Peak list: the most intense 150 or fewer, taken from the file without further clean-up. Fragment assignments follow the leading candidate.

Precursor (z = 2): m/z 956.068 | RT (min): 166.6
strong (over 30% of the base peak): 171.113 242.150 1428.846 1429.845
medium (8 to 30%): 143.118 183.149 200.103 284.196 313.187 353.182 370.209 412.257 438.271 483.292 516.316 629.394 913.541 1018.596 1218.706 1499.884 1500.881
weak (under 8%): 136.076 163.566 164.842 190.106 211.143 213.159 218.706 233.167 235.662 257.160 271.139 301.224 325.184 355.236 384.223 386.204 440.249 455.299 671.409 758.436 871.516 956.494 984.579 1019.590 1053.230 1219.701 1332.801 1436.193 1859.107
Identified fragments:
  516.316 y4
  629.394 y5 +I
  758.436 y6 +E
  871.516 y7 +L
  1018.596 y8 +F
  1218.706 y10 +SL
  1428.846 y12 +PI
  1499.884 y13 +A
  171.113 b2 +AV
  284.196 b3 +L
  412.257 b4 +Q
  483.292 b5 +A
  257.160 y2-H2O
  386.204 y3-NH3
  143.118 a2
  455.299 a5
  183.149 internal-PI-CO
  200.103 internal-QA
  211.143 internal-PI
  213.159 internal-VL
  242.150 internal-LQ
  313.187 internal-LQA
  355.236 internal-ILQ
  370.209 internal-LQQ
  671.409 internal-PISLFL
  1019.590 y8 13C
  1219.701 y10 13C
  1429.845 y12 13C
  1500.881 y13 13C
Proposed peptide: AVLQAPISLFLEILQQK
P(correct): 99%
Elemental formula: C90H151N21O24
Intensity explained: 81%
Bond coverage: 10 of 16
Protein match: G domain-containing protein (NEMVEDRAFT_v1g218210, A7SVQ4)
Protein positions: 381-397
Organism: Nematostella vectensis
Residues the ladder does not order: A1-V2, P6-I7, S8-L9, L14-K17

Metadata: Species: Nematostella vectensis. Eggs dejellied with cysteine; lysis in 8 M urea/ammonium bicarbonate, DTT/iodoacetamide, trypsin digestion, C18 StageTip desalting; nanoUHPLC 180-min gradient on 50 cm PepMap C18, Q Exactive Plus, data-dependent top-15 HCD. The protein sample was treated with trypsin for digestion. The technique used to fragment the peptides was HCD.